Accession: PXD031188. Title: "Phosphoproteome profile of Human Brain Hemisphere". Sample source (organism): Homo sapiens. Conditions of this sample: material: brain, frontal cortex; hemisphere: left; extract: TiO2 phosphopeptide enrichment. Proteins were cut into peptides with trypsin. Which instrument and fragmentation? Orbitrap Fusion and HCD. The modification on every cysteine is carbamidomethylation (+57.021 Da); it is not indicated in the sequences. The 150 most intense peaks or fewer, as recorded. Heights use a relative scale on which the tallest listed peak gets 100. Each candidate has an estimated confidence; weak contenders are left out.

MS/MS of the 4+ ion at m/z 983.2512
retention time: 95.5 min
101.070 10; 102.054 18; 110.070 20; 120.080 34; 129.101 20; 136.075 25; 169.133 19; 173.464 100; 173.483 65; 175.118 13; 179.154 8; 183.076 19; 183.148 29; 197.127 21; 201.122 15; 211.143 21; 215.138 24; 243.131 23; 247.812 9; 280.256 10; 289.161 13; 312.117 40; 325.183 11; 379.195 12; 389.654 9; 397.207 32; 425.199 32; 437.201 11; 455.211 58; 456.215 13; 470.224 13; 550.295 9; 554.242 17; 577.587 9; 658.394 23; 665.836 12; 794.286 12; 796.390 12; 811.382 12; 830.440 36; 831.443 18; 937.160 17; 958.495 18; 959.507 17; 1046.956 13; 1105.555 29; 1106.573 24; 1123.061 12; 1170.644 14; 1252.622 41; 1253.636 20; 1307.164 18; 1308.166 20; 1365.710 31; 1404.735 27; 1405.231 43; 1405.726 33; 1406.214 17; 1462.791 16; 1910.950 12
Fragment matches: 175.118 -> y(1), 289.161 -> y(2), 658.394 -> y(5), 830.440 -> y(7), 958.495 -> y(8), 1105.555 -> y(9), 1252.622 -> y(10), 1365.710 -> y(11), 1404.735 -> y(24)^2+, 183.076 -> b(2), 312.117 -> b(3), 425.199 -> b(4), 554.242 -> b(5), 397.207 -> a(4), 325.183 -> internal NPL, 455.211 -> internal PLED, 470.224 -> internal PVTGD, 101.070 -> immonium Q, 102.054 -> immonium E, 110.070 -> immonium H, 120.080 -> immonium F, 136.075 -> immonium Y, 456.215 -> internal PLED isotope, 831.443 -> y(7) isotope, 959.507 -> y(8) isotope, 1253.636 -> y(10) isotope, 1405.231 -> y(24)^2+ isotope, 1405.726 -> y(24)^2+ 2nd isotope
Best hit: [Gln->pyro-Glu]-QAEIENPLEDPVTGDYVHKSVFIIFFQGDQLKNR (probable)
Elemental formula: C179H269N45O55 | Intensity explained: 53% | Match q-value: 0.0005 | Residues whose order the peaks leave open: Q1-A2, N6-D10, P11-I23, G28-D29, Q30-K32